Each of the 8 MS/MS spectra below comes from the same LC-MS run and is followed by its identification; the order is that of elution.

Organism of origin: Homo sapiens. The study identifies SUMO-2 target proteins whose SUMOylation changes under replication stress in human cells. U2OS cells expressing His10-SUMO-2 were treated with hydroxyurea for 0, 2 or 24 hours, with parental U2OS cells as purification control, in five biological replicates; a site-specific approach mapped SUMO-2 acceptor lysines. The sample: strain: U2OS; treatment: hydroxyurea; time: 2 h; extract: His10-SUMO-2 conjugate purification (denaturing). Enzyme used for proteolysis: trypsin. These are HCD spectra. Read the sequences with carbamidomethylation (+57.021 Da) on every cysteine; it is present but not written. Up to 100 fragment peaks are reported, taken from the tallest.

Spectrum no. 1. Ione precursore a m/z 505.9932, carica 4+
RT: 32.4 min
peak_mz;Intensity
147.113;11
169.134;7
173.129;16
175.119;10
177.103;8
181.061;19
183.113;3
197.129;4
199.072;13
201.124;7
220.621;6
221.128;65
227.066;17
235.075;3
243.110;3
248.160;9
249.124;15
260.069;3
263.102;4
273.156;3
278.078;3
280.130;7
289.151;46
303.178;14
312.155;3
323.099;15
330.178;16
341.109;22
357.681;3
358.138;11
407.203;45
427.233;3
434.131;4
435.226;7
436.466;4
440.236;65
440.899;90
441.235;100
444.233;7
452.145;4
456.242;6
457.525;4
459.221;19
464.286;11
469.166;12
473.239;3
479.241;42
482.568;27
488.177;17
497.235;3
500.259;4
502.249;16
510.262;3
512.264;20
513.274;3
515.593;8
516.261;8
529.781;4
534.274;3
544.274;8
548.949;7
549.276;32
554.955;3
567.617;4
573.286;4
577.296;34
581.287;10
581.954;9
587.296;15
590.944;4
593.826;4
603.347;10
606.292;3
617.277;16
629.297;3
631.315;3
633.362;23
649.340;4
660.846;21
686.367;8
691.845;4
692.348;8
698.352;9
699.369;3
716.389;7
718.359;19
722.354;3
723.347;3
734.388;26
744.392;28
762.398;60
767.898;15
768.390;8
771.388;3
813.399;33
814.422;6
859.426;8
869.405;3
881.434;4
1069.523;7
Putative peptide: EDNQVDVRFFGHHHQR (near certain, 99%)
Chemical formula: C87H125N31O26 | Explained intensity: 41% | Observed mass: 2019.944 Da
Annotation: [(175.119, "y1"), (220.621, "y3^2"), (227.066, "b2-H2O"), (289.151, "y4^2"), (303.178, "y2"), (341.109, "b3-H2O"), (357.681, "y5^2"), (358.138, "int. DNQ"), (440.236, "y3"), (440.899, "y10^3"), (441.235, "y10^3 isotope"), (469.166, "b4-H2O"), (479.241, "y11^3"), (512.264, "y12^3"), (554.955, "y13^3"), (577.296, "y4"), (617.277, "b10-NH3^2"), (660.846, "y10^2"), (718.359, "y11^2"), (767.898, "y12^2")]

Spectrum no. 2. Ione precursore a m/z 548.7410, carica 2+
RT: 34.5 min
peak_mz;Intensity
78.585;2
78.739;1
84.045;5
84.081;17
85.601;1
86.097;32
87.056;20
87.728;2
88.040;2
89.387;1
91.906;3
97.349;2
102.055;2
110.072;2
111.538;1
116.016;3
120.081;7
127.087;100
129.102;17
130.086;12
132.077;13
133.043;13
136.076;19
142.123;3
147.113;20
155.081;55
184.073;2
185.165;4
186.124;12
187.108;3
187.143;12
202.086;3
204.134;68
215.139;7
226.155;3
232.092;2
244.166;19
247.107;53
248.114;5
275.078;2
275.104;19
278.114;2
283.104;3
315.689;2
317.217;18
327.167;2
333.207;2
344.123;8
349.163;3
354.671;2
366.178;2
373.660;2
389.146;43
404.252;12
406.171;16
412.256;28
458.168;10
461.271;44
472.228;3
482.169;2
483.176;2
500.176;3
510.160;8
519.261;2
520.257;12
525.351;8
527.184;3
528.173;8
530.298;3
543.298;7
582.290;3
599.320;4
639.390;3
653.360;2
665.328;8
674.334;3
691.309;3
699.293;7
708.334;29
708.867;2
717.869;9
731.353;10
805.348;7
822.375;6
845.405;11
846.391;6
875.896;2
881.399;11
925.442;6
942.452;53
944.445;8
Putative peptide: (-17.03)-QYNCSGSLGK (near certain, 99%)
Chemical formula: C45H69N13O17S | Explained intensity: 47% | Observed mass: 1095.467 Da
Annotation: [(84.045, "a1"), (84.081, "imm(K-NH3)"), (86.097, "imm(L/I)"), (87.056, "imm(N)"), (129.102, "y1-H2O"), (130.086, "y1-NH3"), (133.043, "imm(C(cam))"), (136.076, "imm(Y)"), (147.113, "y1"), (186.124, "y2-H2O"), (187.108, "y2-NH3"), (204.134, "y2"), (232.092, "int. SGS"), (247.107, "a2"), (275.104, "b2"), (317.217, "y3"), (354.671, "y7^2"), (389.146, "b3"), (404.252, "y4"), (461.271, "y5"), (530.298, "y6-H2O"), (691.309, "y7-NH3"), (708.334, "y7"), (805.348, "y8-NH3"), (822.375, "y8")]

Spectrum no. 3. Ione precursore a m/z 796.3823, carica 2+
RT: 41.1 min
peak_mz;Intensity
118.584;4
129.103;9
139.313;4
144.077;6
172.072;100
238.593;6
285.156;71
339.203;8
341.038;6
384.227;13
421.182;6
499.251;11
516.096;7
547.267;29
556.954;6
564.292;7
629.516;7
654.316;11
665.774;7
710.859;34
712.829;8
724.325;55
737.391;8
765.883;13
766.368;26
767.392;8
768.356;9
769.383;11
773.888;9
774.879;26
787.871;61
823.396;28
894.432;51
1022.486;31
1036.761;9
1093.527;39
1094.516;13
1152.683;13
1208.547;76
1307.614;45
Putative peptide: (+43.01)-QIVDAQAVCTRCK (very likely, 90%)
Chemical formula: C63H110N22O22S2 | Explained intensity: 77% | Observed mass: 1590.750 Da
Annotation: [(129.103, "y1-H2O"), (144.077, "a1"), (172.072, "b1"), (285.156, "b2"), (384.227, "b3"), (499.251, "b4"), (547.267, "y9^2"), (564.292, "y4"), (654.316, "y11^2"), (710.859, "y12^2"), (724.325, "y5"), (769.383, "b7"), (787.871, "prec-NH3^2"), (823.396, "y6"), (894.432, "y7"), (1022.486, "y8"), (1093.527, "y9"), (1208.547, "y10"), (1307.614, "y11")]

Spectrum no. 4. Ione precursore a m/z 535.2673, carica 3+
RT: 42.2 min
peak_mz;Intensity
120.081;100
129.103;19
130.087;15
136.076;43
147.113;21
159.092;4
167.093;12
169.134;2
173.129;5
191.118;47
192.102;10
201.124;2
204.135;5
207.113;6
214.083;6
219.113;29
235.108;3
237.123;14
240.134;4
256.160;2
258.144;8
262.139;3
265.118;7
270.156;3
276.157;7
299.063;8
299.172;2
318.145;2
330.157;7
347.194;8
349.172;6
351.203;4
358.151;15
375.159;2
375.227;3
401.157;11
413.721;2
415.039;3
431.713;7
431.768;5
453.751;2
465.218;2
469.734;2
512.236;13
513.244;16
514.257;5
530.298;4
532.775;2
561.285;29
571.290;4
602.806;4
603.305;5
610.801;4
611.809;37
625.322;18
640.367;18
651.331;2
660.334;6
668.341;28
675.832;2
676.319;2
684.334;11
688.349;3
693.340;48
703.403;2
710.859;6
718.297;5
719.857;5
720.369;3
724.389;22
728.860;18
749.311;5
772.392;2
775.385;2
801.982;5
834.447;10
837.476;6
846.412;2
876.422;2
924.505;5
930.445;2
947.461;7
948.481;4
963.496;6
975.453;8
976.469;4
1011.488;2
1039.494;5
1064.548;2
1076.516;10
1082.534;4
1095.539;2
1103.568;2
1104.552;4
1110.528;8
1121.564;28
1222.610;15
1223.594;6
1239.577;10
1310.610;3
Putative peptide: FAYTGTEMRTVAEK (near certain, 99%)
Chemical formula: C70H110N18O23S | Explained intensity: 60% | Observed mass: 1602.780 Da
Annotation: [(120.081, "imm(F)"), (129.103, "y1-H2O"), (130.087, "y1-NH3"), (136.076, "imm(Y)"), (147.113, "y1"), (173.129, "int. TV-CO"), (191.118, "a2"), (201.124, "int. TV"), (207.113, "int. AY-CO"), (219.113, "b2"), (235.108, "int. AY"), (237.123, "int. YT-CO"), (258.144, "y2-H2O"), (265.118, "int. YT"), (276.157, "y2"), (347.194, "y3"), (465.218, "b4-H2O"), (532.775, "y9^2"), (561.285, "y10^2"), (602.806, "y11-H2O^2"), (603.305, "y11-H2O^2 isotope"), (611.809, "y11^2"), (684.334, "y12-H2O^2"), (693.340, "y12^2"), (719.857, "y13-H2O^2"), (728.860, "y13^2"), (834.447, "y7"), (963.496, "y8"), (1064.548, "y9"), (1121.564, "y10"), (1222.610, "y11"), (1239.577, "b11-H2O"), (1310.610, "b12-H2O")]

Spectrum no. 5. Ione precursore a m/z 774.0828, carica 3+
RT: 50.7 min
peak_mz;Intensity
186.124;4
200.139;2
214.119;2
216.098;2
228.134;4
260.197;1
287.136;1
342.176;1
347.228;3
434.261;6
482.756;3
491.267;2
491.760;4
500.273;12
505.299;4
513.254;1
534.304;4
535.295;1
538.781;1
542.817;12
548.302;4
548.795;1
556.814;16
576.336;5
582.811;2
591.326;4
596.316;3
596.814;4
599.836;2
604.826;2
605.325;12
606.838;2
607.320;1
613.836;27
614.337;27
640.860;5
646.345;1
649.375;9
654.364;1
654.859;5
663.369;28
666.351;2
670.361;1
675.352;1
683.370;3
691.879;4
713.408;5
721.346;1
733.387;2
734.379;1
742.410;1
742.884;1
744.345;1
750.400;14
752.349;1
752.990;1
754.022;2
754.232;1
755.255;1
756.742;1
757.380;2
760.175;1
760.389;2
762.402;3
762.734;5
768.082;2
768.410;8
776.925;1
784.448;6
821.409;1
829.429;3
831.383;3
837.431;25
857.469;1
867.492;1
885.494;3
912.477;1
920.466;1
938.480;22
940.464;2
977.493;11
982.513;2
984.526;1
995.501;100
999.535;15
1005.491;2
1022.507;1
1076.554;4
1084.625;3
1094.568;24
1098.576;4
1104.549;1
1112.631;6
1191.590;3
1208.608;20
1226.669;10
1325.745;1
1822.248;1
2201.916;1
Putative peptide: KWRELATNLNVGTSSSAASSLK (near certain, 99%)
Chemical formula: C99H166N30O34 | Explained intensity: 82% | Observed mass: 2319.227 Da
Annotation: [(186.124, "int. NV-CO"), (200.139, "int. NL-CO"), (214.119, "int. NV"), (216.098, "int. TN"), (228.134, "int. NL"), (260.197, "y2"), (287.136, "int. ATN"), (342.176, "int. NLN"), (347.228, "y3"), (434.261, "y4"), (491.267, "b8-H2O^2"), (491.760, "b8-NH3^2"), (500.273, "b8^2"), (505.299, "y5"), (538.781, "y12-H2O^2"), (548.302, "b9-NH3^2"), (556.814, "b9^2"), (576.336, "y6"), (604.826, "b10-H2O^2"), (605.325, "b10-NH3^2"), (613.836, "b10^2"), (614.337, "b10^2 isotope"), (646.345, "y7-NH3"), (654.364, "b11-H2O^2"), (654.859, "b11-NH3^2"), (663.369, "y7"), (683.370, "b12-NH3^2"), (691.879, "b12^2"), (713.408, "b5"), (742.410, "b13^2"), (750.400, "y8"), (760.389, "y16-NH3^2"), (768.082, "prec-H2O^3"), (768.410, "prec-NH3^3"), (784.448, "b6"), (837.431, "y9"), (867.492, "b7-H2O"), (885.494, "b7"), (920.466, "y10-H2O"), (938.480, "y10"), (977.493, "y11-H2O"), (982.513, "b8-NH3"), (995.501, "y11"), (999.535, "b8"), (1022.507, "b20-NH3^2"), (1076.554, "y12-H2O"), (1084.625, "a9"), (1094.568, "y12"), (1112.631, "b9"), (1191.590, "y13-NH3"), (1208.608, "y13"), (1226.669, "b10"), (1325.745, "b11")]

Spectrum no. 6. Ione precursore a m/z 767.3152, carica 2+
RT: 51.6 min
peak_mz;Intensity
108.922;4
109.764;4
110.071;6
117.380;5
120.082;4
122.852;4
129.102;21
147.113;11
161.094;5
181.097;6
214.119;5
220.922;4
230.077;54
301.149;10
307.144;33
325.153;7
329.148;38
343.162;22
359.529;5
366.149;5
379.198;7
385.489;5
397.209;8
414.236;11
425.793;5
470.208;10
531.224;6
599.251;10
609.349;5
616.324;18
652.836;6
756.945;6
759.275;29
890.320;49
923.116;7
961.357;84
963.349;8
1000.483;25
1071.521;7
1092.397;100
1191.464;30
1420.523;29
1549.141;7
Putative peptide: IN(+0.98)NVMAMCEYCK (very likely, 85%); or INN(+0.98)VMAMCEYCK (long shot, 15%)
The fragments leave the site open.
Chemical formula: C62H100N16O21S4 | Explained intensity: 73% | Observed mass: 1532.616 Da
Annotation (top candidate): [(129.102, "y1-H2O"), (147.113, "y1"), (214.119, "int. NV"), (230.077, "int. N(+0.98)N"), (307.144, "y2"), (325.153, "b3-H2O"), (329.148, "int. N(+0.98)NV"), (343.162, "b3"), (470.208, "y3"), (599.251, "y4"), (759.275, "y5"), (890.320, "y6"), (961.357, "y7"), (1092.397, "y8"), (1191.464, "y9"), (1420.523, "y11")]

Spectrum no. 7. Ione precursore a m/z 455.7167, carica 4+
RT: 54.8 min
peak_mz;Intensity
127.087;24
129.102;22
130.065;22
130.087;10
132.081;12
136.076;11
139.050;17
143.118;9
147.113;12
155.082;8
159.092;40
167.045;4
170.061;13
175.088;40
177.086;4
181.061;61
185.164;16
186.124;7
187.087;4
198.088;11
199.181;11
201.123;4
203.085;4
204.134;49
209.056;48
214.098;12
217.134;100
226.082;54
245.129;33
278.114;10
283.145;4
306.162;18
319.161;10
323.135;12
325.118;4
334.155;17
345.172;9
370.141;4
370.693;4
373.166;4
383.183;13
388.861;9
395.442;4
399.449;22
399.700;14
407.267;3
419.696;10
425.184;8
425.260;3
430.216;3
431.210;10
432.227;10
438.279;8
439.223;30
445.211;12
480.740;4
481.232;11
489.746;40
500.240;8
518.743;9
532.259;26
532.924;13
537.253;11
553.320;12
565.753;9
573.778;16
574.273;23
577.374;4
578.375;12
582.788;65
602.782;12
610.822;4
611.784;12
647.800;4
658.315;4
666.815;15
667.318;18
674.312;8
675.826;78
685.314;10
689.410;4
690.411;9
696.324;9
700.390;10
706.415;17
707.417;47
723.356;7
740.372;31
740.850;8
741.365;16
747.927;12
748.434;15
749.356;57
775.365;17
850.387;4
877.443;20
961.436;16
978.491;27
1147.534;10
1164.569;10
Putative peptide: (-17.03)-QNPFWWTHQRHDGK (near certain, 99%)
Chemical formula: C84H110N26O21 | Explained intensity: 61% | Observed mass: 1818.838 Da
Annotation: [(129.102, "y1-H2O"), (130.087, "y1-NH3"), (147.113, "y1"), (159.092, "imm(W)"), (186.124, "y2-H2O"), (198.088, "a2"), (204.134, "y2"), (209.056, "b2-NH3"), (217.134, "int. PF-CO"), (226.082, "b2"), (245.129, "int. PF"), (306.162, "int. FW-CO"), (319.161, "y3"), (323.135, "b3"), (334.155, "int. FW"), (345.172, "int. WW-CO"), (370.693, "y6^2"), (373.166, "int. WW"), (388.861, "y9^3"), (399.449, "y12^4"), (399.700, "y12^4 isotope"), (430.216, "y7-H2O^2"), (431.210, "int. PFW"), (439.223, "y7^2"), (480.740, "y8-H2O^2"), (481.232, "y8-NH3^2"), (489.746, "y8^2"), (532.259, "y12^3"), (537.253, "int. QRHD"), (573.778, "y9-H2O^2"), (574.273, "y9-NH3^2"), (582.788, "y9^2"), (666.815, "y10-H2O^2"), (667.318, "y10-NH3^2"), (674.312, "b10-NH3^2"), (675.826, "y10^2"), (723.356, "y6-NH3"), (740.372, "y6"), (740.850, "y11-NH3^2"), (749.356, "y11^2"), (877.443, "y7"), (978.491, "y8"), (1147.534, "y9-NH3"), (1164.569, "y9")]

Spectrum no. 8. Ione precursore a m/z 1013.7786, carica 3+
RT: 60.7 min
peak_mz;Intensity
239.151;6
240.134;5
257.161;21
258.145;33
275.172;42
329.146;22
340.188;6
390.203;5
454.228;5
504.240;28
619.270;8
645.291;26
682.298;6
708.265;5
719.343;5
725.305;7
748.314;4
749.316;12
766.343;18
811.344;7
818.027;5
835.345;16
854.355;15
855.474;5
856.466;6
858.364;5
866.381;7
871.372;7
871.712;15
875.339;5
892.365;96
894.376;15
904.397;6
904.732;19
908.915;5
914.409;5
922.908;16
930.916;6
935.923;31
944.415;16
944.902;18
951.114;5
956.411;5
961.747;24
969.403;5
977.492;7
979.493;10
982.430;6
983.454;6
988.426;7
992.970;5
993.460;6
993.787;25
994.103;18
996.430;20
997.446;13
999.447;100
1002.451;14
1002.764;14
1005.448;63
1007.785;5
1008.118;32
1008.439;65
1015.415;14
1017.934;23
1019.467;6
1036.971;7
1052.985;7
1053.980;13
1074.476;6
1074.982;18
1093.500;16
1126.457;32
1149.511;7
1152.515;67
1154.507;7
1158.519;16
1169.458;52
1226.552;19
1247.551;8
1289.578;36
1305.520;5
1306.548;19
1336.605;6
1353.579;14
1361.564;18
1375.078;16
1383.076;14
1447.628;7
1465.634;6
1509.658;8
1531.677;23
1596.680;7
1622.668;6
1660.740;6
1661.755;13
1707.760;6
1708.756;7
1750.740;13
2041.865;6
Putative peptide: (+43.01)-IGDVCHENSNPLENQHFIGSEDNDQK (near certain, 99%)
Chemical formula: C124H187N39O49S | Explained intensity: 56% | Observed mass: 3038.314 Da
Annotation: [(257.161, "y2-H2O"), (258.145, "y2-NH3"), (275.172, "y2"), (329.146, "b3"), (340.188, "int. PLE"), (390.203, "y3"), (454.228, "int. NPLE"), (504.240, "y4"), (619.270, "y5"), (645.291, "y11^2"), (719.343, "int. PLENQH"), (725.305, "b6"), (748.314, "y6"), (766.343, "y13^2"), (835.345, "y7"), (854.355, "b7"), (875.339, "y8-NH3"), (892.365, "y8"), (904.397, "y23^3"), (904.732, "y23^3 isotope"), (935.923, "y16^2"), (944.415, "b16^2"), (961.747, "y25^3"), (988.426, "y9-NH3"), (992.970, "y17^2"), (1005.448, "y9"), (1007.785, "prec-H2O^3"), (1008.118, "prec-NH3^3"), (1017.934, "b17^2"), (1074.476, "b18^2"), (1093.500, "y19^2"), (1149.511, "y20-NH3^2"), (1152.515, "y10"), (1169.458, "b10"), (1226.552, "y21^2"), (1289.578, "y11"), (1306.548, "y22^2"), (1361.564, "b12-H2O"), (1383.076, "b24^2"), (1531.677, "y13"), (1622.668, "b14"), (1660.740, "y14"), (1750.740, "b15")]